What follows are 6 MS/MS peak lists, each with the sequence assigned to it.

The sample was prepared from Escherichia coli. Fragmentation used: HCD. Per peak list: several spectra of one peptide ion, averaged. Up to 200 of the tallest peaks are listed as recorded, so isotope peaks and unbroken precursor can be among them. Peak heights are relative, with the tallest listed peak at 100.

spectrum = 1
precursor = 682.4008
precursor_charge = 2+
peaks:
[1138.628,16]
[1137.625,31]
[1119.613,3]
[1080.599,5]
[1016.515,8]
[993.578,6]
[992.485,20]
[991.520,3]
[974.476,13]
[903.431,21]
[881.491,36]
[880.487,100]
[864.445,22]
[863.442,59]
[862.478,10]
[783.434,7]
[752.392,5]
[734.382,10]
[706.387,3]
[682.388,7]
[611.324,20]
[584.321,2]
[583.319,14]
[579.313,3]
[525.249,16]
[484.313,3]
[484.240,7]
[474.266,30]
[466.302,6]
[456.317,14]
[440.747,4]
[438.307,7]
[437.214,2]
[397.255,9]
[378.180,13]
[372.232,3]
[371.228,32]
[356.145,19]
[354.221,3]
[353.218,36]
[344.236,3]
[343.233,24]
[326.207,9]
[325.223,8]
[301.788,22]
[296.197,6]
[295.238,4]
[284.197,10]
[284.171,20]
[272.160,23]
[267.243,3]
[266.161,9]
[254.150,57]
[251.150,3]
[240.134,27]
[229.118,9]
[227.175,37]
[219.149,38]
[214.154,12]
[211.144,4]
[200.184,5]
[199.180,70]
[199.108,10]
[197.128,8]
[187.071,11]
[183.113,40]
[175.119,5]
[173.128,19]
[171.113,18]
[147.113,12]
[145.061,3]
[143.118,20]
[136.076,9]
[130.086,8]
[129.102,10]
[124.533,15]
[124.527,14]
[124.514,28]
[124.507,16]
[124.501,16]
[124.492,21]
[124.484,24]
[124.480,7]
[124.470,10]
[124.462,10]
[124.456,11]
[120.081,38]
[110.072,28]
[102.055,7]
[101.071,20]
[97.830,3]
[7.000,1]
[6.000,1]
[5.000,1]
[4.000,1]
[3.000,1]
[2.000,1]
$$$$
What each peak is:
E immonium	102.055
H immonium	110.072
y1-H2O	129.102
y1-NH3	130.086
y1	147.113
a2	199.180
a2 M+1	200.184
b2	227.175
y2-H2O	266.161
y2	284.171
b3	284.197
a4	343.233
a4 M+1	344.236
b4-H2O	353.218
b4-H2O M+1	354.221
b4	371.228
b4 M+1	372.232
y3	397.255
internal GEIH	437.214
y8²⁺	440.747
a5	456.317
b5-H2O	466.302
internal PTVGE	484.240
b5	484.313
y5	583.319
y5 M+1	584.321
y7	783.434
y8-H2O	862.478
y8	880.487
y8 M+1	881.491
y9	993.578
y11-H2O	1119.613
y11	1137.625
y11 M+1	1138.628
First choice: LLGSLPTVGEIHK
Estimated confidence: 0.99
Lower-ranked matches: none found
Elemental formula: C62H106N16O18
Backbone bonds with an ion: 9 of 12

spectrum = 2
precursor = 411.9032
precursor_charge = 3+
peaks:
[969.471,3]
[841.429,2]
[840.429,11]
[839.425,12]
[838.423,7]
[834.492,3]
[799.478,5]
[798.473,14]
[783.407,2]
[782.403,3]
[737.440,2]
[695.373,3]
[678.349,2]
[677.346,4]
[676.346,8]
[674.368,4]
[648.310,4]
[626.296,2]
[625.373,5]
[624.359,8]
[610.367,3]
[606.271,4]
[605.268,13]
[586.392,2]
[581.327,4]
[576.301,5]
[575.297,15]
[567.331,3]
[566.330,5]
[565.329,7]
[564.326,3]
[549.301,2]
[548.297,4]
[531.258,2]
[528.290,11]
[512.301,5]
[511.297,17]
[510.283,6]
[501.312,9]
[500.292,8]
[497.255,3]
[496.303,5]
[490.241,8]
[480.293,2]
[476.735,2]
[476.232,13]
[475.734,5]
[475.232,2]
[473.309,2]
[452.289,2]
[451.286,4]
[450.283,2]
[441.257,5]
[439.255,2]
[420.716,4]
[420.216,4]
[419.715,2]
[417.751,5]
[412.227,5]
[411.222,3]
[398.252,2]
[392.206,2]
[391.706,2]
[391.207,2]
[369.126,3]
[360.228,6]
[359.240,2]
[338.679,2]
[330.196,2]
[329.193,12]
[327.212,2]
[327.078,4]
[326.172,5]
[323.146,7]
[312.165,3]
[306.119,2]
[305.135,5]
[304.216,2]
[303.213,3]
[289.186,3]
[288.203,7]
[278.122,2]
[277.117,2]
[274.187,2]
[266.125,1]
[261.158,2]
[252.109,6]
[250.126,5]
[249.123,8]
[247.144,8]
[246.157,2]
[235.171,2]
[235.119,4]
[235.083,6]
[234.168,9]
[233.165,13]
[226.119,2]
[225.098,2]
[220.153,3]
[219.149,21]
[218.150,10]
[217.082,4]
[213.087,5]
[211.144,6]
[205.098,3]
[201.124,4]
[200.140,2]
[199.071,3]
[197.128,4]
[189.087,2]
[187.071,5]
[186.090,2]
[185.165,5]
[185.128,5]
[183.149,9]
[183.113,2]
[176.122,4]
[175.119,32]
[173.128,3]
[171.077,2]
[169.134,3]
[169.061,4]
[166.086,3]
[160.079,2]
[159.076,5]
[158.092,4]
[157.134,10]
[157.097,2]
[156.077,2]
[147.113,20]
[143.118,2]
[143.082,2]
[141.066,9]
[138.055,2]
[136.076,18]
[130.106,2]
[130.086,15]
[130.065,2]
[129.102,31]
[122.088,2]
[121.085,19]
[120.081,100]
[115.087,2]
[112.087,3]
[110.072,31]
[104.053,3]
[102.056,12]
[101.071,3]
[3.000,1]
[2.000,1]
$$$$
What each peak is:
H immonium	110.072
y1-H2O	129.102
y1-NH3	130.086
y1-H2O M+1	130.106
y1	147.113
a2	157.134
b2	185.128
y2-H2O	200.140
y2-NH3	201.124
y2	218.150
y3	289.186
y4	360.228
y5	473.309
y6	586.392
b6	648.310
y8	798.473
y8 M+1	799.478
First choice: LANHPDLIAAAK
Estimated confidence: 0.99
Lower-ranked matches: none found
Elemental formula: C55H92N16O16
Backbone bonds with an ion: 8 of 11

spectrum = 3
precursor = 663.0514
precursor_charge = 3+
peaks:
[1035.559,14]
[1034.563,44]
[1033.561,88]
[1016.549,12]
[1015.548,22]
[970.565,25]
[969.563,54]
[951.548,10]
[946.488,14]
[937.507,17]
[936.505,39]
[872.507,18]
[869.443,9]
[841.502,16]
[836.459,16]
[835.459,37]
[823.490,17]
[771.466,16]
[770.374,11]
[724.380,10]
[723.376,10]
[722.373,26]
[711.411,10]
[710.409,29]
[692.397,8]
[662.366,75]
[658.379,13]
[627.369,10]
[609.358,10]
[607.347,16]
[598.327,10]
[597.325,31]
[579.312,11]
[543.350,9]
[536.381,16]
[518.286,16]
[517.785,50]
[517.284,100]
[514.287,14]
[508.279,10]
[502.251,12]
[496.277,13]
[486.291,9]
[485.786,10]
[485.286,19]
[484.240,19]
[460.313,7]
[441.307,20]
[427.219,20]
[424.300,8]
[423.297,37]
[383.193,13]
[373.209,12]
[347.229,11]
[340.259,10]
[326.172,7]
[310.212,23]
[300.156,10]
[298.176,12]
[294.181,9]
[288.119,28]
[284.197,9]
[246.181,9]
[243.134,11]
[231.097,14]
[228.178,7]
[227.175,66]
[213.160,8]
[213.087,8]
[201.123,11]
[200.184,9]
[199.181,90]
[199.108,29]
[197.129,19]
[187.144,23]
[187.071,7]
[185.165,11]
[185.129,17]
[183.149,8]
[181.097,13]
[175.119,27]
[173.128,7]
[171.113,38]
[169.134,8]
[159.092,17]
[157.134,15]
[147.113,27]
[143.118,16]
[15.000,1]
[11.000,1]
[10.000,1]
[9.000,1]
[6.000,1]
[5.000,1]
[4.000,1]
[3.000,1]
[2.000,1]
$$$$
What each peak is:
internal GI-CO	143.118
y1	147.113
internal GI	171.113
internal TV-CO	173.128
internal PT-H2O	181.097
internal EG	187.071
internal PT	199.108
a2	199.181
a2 M+1	200.184
internal TV	201.123
internal TE-H2O	213.087
b2	227.175
b2 M+1	228.178
internal TE	231.097
y2	246.181
internal TEG	288.119
internal EGI	300.156
b3	340.259
y3	347.229
b4-H2O	423.297
b4-H2O M+1	424.300
internal PTLD	427.219
b4	441.307
y4	460.313
y9-CH4SO²⁺	485.286
y9-CH4SO²⁺ M+1	485.786
y9-CH4SO²⁺ M+2	486.291
y9-H2O²⁺	508.279
y9²⁺	517.284
y9²⁺ M+1	517.785
y9²⁺ M+2	518.286
b5-H2O	536.381
y5-CH4SO	543.350
y5	607.347
y6-CH4SO	658.379
y6	722.373
y6 M+1	723.376
y7-CH4SO	771.466
b8-H2O	823.490
y7	835.459
y7 M+1	836.459
b8	841.502
y8-CH4SO	872.507
y8	936.505
y8 M+1	937.507
y9-CH4SO	969.563
y9-CH4SO M+1	970.565
y9-H2O	1015.548
y9-H2O M+1	1016.549
y9	1033.561
y9 M+1	1034.563
y9 M+2	1035.559
First choice: LIITITEGIPTLDM(+15.99)LTVK
Estimated confidence: 0.99
Lower-ranked matches: none found
Elemental formula: C90H159N19O28S
Backbone bonds with an ion: 13 of 17

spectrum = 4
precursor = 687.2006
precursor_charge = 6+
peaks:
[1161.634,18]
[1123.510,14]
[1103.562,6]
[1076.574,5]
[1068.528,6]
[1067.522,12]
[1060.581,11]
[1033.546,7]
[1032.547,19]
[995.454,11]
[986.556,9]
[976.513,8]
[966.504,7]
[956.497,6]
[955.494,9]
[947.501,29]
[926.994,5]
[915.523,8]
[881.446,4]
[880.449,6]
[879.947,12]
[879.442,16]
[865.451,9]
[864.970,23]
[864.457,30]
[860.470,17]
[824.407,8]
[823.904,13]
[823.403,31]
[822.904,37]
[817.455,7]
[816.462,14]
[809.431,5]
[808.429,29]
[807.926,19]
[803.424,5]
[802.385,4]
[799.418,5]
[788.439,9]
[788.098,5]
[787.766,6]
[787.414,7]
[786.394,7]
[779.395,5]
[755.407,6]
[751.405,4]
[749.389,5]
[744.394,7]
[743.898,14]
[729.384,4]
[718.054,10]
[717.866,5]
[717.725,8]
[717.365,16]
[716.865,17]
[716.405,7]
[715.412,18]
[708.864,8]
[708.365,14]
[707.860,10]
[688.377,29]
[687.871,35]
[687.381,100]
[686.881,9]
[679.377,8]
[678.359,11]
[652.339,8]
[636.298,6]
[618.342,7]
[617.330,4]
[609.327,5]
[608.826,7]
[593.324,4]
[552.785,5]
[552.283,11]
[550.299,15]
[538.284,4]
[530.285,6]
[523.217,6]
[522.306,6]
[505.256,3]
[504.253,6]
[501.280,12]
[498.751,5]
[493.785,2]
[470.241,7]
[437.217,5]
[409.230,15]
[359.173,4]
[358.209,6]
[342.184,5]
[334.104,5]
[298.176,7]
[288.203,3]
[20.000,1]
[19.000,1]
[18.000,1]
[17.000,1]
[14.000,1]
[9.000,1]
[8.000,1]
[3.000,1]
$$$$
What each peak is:
internal VTP	298.176
y6²⁺	358.209
internal HLAD	437.217
y9²⁺	493.785
b9²⁺	552.283
b9²⁺ M+1	552.785
b10²⁺	608.826
b10²⁺ M+1	609.327
b11²⁺	652.339
b12-H2O²⁺	707.860
b12-H2O²⁺ M+1	708.365
b12-H2O²⁺ M+2	708.864
y6	715.412
y6 M+1	716.405
b12²⁺	716.865
b12²⁺ M+1	717.365
y19³⁺	717.725
b12²⁺ M+2	717.866
y19³⁺ M+1	718.054
y20³⁺	755.407
y21³⁺	787.766
y21³⁺ M+1	788.098
y21³⁺ M+2	788.439
y7-NH3	799.418
y7	816.462
y7 M+1	817.455
b14²⁺	822.904
b14²⁺ M+1	823.403
b14²⁺ M+2	823.904
b14²⁺ M+3	824.407
b15²⁺	879.442
b15²⁺ M+1	879.947
b15²⁺ M+2	880.449
y8	915.523
b8	966.504
y9	986.556
b9	1103.562
First choice: LDRPQNELHLSEPDLPLWLSTHLADIQAVTPDKTVR
Estimated confidence: 0.90
Lower-ranked matches: none found
Elemental formula: C183H293N51O57
Backbone bonds with an ion: 13 of 35

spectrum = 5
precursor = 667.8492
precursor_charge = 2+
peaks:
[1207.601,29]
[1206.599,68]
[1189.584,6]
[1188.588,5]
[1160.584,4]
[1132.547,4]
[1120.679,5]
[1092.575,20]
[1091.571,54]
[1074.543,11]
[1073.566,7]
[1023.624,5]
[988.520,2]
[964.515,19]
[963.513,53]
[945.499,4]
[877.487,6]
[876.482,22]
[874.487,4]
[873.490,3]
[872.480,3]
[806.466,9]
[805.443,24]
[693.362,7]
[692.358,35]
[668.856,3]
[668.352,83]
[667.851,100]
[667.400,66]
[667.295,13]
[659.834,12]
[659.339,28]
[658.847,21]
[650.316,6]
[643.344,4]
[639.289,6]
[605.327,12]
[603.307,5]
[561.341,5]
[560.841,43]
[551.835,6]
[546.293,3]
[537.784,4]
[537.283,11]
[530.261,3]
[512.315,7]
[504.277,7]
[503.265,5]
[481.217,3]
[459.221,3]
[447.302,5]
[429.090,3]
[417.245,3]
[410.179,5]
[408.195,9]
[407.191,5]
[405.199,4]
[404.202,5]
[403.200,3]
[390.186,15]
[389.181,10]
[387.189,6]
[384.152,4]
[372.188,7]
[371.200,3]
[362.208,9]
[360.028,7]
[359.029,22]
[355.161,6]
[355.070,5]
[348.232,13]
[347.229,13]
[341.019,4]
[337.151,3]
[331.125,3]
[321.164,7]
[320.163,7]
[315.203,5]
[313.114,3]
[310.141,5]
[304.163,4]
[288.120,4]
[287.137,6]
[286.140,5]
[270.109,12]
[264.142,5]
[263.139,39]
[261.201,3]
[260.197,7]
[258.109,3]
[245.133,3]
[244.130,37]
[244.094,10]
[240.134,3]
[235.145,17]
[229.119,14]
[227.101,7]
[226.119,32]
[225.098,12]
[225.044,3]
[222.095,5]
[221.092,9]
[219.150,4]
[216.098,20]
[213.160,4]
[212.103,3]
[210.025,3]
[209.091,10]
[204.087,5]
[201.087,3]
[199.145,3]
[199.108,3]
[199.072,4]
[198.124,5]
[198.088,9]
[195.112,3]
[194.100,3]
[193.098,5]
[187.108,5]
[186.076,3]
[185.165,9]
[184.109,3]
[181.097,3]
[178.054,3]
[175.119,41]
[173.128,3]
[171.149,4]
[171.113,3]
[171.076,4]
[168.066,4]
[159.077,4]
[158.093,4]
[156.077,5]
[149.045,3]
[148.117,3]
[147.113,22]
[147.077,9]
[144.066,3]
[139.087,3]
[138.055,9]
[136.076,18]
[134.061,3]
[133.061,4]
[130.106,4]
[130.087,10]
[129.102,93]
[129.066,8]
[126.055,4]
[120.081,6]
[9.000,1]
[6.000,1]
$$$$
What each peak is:
y1-NH3	158.093
internal SA	159.077
y1	175.119
internal QS-H2O	198.088
internal QS	216.098
b2-H2O	226.119
b2-NH3	227.101
internal N(+0.98)Q	244.094
b2	244.130
b2 M+1	245.133
y2-NH3	287.137
y2	304.163
internal N(+0.98)QS-H2O	313.114
internal N(+0.98)QS	331.125
b3-NH3	355.161
b3	372.188
y3	417.245
b4	459.221
y4	504.277
b5	530.261
y10-H2O²⁺	537.283
y10-H2O²⁺ M+1	537.784
y10²⁺	546.293
y5	605.327
b6	643.344
p-H2O²⁺	658.847
p-NH3²⁺	659.339
p-NH3²⁺ M+1	659.834
p²⁺	667.851
p²⁺ M+1	668.352
p²⁺ M+2	668.856
y6	692.358
y6 M+1	693.362
y7	805.443
y8	876.482
y8 M+1	877.487
y9-H2O	945.499
y9	963.513
y9 M+1	964.515
y10-H2O	1073.566
y10-NH3	1074.543
y10	1091.571
y10 M+1	1092.575
b11	1160.584
y11-H2O	1188.588
y11-H2O M+1	1189.584
y11	1206.599
y11 M+1	1207.601
First choice: KN(+0.98)QSALSTSIER
Estimated confidence: 0.99
Lower-ranked matches: none found
Elemental formula: C54H95N17O22
Backbone bonds with an ion: 11 of 11

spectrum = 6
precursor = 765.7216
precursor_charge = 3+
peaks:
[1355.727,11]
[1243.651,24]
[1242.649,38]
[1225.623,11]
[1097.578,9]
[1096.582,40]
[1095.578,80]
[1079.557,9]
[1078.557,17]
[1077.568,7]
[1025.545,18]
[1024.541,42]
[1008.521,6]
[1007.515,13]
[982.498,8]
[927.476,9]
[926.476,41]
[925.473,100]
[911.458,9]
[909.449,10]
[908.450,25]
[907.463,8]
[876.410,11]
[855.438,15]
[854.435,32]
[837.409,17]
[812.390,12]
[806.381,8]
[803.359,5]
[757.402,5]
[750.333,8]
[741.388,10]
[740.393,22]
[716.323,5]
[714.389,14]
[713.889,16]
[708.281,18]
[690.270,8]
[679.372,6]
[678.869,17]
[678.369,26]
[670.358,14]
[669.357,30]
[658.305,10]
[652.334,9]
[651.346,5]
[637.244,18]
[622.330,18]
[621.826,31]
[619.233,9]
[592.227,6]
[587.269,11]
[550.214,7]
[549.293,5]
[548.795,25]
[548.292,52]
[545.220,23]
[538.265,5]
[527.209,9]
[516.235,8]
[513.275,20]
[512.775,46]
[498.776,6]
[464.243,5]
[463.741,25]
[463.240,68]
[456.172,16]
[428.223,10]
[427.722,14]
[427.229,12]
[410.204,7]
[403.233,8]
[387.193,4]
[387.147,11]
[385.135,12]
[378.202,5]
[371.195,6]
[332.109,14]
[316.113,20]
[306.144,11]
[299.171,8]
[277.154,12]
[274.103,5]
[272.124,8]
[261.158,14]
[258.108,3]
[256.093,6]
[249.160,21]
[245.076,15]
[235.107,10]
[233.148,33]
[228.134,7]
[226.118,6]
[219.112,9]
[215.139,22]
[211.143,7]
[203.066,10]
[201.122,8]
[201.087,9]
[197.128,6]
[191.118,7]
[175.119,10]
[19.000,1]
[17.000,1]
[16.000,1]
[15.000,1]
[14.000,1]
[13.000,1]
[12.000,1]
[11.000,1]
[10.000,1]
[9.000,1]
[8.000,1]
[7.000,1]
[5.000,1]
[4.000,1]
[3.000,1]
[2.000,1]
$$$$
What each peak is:
internal AF-CO	191.118
internal EA	201.087
internal SD	203.066
y2-H2O	215.139
internal AF	219.112
b3	228.134
y2	233.148
internal AY	235.107
internal DE	245.076
internal YI-CO	249.160
internal ASD-H2O	256.093
internal QE	258.108
internal FL	261.158
internal EAA	272.124
internal ASD	274.103
internal YI	277.154
b4	299.171
internal AAY	306.144
internal DEA	316.113
internal SDE	332.109
internal QEI	371.195
y3-H2O	378.202
internal DEAA	387.147
internal LASD	387.193
internal AFLA	403.233
b5-NH3	410.204
b5	427.229
b6-H2O	538.265
b7-H2O	651.346
b7-NH3	652.334
b7	669.357
b7 M+1	670.358
b8	740.393
b8 M+1	741.388
b9-NH3	837.409
b9	854.435
b9 M+1	855.438
b10-H2O	907.463
b10-NH3	908.450
b10-NH3 M+1	909.449
b10	925.473
b10 M+1	926.476
b10 M+2	927.476
b11-NH3	1007.515
b11-NH3 M+1	1008.521
b11	1024.541
b11 M+1	1025.545
b12-H2O	1077.568
b12-NH3	1078.557
b12-NH3 M+1	1079.557
b12	1095.578
b12 M+1	1096.582
b12 M+2	1097.578
b13-NH3	1225.623
b13	1242.649
b13 M+1	1243.651
b14	1355.727
First choice: LGGAQEIANAVAFLASDEAAYIT
Estimated confidence: 0.99
Lower-ranked matches: none found
Elemental formula: C102H159N25O35
Backbone bonds with an ion: 12 of 22